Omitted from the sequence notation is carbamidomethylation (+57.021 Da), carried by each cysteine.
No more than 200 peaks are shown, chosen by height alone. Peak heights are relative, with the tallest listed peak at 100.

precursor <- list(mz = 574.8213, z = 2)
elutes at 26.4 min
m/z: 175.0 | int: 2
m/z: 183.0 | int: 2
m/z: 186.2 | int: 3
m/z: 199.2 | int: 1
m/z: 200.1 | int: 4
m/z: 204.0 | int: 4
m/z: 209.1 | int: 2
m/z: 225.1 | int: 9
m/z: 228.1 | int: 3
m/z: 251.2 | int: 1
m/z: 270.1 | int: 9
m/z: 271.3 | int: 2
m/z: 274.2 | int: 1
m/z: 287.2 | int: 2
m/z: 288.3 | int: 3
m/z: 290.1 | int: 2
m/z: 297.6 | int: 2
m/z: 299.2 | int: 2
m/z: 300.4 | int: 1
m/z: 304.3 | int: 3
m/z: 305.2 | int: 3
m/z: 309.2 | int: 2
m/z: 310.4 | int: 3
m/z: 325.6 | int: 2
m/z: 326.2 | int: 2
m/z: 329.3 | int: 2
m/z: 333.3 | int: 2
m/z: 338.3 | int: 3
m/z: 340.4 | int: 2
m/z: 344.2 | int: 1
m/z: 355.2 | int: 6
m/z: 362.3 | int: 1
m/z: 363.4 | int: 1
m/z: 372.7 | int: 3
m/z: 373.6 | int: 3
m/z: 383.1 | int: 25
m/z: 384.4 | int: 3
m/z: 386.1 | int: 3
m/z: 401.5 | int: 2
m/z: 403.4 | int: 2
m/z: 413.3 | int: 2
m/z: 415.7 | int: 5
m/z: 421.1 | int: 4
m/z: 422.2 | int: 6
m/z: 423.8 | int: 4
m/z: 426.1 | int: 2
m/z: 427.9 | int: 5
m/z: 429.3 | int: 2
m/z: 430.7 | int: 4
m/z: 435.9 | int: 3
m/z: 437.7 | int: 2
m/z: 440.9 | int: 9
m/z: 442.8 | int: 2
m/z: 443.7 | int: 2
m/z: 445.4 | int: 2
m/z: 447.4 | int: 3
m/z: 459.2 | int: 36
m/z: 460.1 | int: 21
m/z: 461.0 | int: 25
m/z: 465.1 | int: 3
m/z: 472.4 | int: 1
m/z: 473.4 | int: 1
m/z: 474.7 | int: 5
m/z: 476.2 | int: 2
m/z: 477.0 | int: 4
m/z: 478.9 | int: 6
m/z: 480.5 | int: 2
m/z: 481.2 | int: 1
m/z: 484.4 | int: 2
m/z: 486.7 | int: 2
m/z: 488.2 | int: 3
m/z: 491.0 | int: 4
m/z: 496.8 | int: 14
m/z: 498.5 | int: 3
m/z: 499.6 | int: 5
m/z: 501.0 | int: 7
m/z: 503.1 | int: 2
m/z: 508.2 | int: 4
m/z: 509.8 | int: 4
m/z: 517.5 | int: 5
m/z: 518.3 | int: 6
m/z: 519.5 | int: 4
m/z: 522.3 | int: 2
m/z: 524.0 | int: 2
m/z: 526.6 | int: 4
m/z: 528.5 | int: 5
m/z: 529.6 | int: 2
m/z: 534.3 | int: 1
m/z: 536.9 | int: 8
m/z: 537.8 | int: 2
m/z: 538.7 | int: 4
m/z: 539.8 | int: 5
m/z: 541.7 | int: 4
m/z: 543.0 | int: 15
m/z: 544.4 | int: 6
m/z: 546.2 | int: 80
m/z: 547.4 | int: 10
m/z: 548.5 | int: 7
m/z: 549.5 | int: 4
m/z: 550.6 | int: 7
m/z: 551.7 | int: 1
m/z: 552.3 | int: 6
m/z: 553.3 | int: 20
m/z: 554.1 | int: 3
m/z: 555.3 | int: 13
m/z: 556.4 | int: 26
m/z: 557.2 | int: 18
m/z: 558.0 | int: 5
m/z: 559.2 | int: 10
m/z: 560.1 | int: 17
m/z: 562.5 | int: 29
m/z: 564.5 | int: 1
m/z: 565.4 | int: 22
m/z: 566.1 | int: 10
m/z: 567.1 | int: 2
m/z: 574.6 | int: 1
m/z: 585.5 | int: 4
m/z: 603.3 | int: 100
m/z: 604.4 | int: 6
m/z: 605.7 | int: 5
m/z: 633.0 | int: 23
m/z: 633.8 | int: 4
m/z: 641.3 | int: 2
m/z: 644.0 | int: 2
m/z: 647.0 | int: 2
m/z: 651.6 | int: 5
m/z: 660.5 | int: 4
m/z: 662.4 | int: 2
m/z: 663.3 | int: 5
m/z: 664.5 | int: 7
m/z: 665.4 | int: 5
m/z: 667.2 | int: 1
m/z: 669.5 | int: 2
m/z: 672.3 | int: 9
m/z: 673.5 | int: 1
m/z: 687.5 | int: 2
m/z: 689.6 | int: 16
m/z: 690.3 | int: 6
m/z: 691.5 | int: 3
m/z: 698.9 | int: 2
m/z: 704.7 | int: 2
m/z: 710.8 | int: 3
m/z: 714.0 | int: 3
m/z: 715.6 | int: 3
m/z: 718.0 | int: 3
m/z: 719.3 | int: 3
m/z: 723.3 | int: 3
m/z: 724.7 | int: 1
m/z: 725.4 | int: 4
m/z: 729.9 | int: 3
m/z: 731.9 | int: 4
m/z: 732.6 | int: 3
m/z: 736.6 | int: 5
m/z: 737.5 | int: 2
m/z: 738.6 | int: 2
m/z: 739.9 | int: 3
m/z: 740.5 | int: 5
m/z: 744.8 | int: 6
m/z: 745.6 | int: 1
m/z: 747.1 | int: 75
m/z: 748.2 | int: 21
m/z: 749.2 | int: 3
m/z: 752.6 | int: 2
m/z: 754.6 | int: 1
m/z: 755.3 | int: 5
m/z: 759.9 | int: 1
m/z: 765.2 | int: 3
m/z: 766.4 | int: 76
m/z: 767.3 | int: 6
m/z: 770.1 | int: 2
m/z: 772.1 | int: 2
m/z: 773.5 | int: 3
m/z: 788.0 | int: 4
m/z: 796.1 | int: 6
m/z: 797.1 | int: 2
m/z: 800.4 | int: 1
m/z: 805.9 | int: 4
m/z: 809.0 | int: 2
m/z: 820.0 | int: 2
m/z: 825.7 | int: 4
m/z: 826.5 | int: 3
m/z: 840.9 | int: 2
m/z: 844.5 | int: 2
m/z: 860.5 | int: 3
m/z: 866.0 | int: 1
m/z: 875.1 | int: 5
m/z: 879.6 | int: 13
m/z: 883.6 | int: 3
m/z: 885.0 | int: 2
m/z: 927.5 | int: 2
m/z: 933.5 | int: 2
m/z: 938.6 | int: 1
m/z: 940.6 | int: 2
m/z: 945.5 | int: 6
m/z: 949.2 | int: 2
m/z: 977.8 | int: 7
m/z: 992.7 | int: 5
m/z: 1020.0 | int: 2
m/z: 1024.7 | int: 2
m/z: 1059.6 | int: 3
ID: GVLLYGSPGTGK
Conf.: 0.99
Formula: C52H85N13O16
Explained intensity: 31%
Bond coverage: 7 of 11
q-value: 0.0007
From protein: Proteasome regulatory ATPase subunit 5 (Tb07.22O10.660, Q57XL9)
Species: Trypanosoma brucei
Neutral mass: 1147.628 Da
Fragment assignments: 204.0: y2, 270.1: b3, 305.2: y3, 355.2: a4, 383.1: b4, 459.2: y5, 496.8: y10++, 518.3: a5, 546.2: y6 or b5, 603.3: y7, 604.4: y7 iso1, 672.3: b7-H2O, 673.5: b7-H2O iso1, 690.3: b7, 691.5: b7 iso1, 766.4: y8, 767.3: y8 iso1, 927.5: b10-H2O, 945.5: b10

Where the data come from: Organism(s): Trypanosoma brucei. Conditions of this sample: material: cell lysate; treatment: affinity pull-down with TbUMSBP2 bait; extract: high-salt eluate, SDS-PAGE gel band, tryptic digest. Enzymatic digestion was performed using trypsin. Tandem mass spectra were obtained on LTQ Orbitrap by means of CID fragmentation. Fragments were measured at unit resolution, so match them within 0.5 m/z.